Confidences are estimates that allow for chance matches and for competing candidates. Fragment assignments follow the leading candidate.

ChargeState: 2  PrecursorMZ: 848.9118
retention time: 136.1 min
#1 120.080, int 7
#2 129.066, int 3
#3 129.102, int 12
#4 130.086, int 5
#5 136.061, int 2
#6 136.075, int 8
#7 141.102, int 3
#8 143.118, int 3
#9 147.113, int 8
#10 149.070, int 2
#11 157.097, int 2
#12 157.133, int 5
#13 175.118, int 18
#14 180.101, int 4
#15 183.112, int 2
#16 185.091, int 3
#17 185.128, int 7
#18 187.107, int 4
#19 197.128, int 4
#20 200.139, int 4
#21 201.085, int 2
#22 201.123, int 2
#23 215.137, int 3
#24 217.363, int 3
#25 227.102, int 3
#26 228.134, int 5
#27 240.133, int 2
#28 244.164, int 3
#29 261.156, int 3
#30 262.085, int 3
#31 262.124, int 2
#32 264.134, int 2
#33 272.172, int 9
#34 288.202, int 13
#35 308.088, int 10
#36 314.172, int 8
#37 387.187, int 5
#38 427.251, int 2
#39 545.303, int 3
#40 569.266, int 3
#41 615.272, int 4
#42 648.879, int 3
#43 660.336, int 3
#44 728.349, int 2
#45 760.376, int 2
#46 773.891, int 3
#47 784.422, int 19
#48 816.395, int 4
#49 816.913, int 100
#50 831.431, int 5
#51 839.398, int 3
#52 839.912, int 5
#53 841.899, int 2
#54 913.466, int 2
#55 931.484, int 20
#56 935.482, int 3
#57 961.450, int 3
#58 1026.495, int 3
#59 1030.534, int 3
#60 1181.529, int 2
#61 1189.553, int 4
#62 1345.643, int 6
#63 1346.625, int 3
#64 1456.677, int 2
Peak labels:
* 175.118 = y1 +R
* 288.202 = y2 +L
* 185.128 = b2 +IA
* 314.172 = b3 +E
* 427.251 = b4 +L
* 157.133 = a2
* 816.913 = prec-CH4SO++
* 839.912 = prec-H2O++
* 136.075 = imm Y
Best hit: IAELYEEEM[Oxidation]RELR
How sure: fairly high, 90%
Error: -2.8 ppm | Intensity explained: 42% | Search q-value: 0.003 | Protein: Desmin (desma, F1R8W3) | Taxon: Danio rerio | Observed mass: 1695.809 Da | Order not fixed by the main ion series: I1-A2, Y5-E11

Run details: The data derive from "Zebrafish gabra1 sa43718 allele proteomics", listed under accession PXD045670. Source species: Danio rerio. Experimental condition: material: whole brain homogenate. Peptides were produced with trypsin as the protease. The instrument used was Q Exactive.